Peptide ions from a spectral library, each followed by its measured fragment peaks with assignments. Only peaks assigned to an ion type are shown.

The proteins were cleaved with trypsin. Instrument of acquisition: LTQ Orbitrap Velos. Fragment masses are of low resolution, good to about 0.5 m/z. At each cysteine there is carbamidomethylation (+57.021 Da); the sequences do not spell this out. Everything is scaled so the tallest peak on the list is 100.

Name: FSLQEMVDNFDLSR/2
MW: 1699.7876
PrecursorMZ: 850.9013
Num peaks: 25
262.2 4 y2
330.3 10 b3-H2O
375.3 9 y3
490.4 18 y4
587.3 10 b5-H2O
637.5 26 y5
708.6 14 a6
734.1 32 y12²⁺
736.5 17 b6
751.5 47 y6
752.5 22 y6 13C
817.6 20 b7-H2O
866.6 100 y7
867.5 31 y7 13C
950.5 10 b8
965.7 69 y8
966.7 37 y8 13C
1096.5 54 y9
1097.6 42 y9 13C
1207.7 7 y10-H2O
1211.6 7 b10
1225.5 25 y10
1226.6 24 y10 13C
1335.7 7 y11-H2O
1439.7 4 b12
Assignment confidence: 99%